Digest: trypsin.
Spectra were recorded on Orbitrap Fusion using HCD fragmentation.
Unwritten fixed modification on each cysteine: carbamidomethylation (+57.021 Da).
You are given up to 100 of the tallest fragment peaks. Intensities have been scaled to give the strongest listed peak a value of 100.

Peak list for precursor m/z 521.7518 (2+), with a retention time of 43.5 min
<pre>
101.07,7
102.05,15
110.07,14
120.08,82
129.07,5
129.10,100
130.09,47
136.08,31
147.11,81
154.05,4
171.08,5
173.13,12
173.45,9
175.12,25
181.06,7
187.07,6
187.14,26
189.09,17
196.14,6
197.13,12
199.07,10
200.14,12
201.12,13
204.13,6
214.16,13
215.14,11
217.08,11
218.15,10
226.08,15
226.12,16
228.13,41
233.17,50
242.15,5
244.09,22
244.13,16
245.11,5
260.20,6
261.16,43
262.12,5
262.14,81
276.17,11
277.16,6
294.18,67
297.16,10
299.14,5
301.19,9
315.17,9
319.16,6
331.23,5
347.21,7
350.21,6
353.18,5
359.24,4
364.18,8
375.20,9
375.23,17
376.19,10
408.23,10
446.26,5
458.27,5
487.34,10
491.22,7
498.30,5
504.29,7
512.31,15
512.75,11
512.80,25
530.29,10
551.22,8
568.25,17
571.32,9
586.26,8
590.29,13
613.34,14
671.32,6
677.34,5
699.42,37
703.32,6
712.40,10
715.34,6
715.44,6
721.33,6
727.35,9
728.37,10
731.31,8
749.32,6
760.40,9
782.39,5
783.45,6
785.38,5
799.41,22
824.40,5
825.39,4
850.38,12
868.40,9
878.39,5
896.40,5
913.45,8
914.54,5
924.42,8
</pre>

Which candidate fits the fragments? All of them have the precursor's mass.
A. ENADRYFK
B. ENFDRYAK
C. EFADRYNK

A

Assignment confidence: 0.99
Peak identities: {"y1": 147.11, "y2": 294.18, "y4": 613.34, "y5": 728.37, "y6": 799.41, "y7": 913.45, "b2": 244.09, "b5": 586.26, "b6": 749.32, "b7": 896.40, "y1-H2O": 129.10, "y1-NH3": 130.09, "y2-H2O": 276.17, "y2-NH3": 277.16, "y6-NH3": 782.39, "b2-H2O": 226.08, "b5-H2O": 568.25, "b6-H2O": 731.31, "b7-H2O": 878.39, "a1": 102.05, "a6": 721.33, "a7": 868.40, "prec-H2O²⁺": 512.75, "Imm-F": 120.08, "Imm-Y": 136.08}
Likely also present: KAQAVVDIAK/2 at m/z 521.82, with b2 200.14, y2 218.15, y3 331.23, y4 446.26, b5 498.30, b7 712.40, y7 715.44, y9 914.54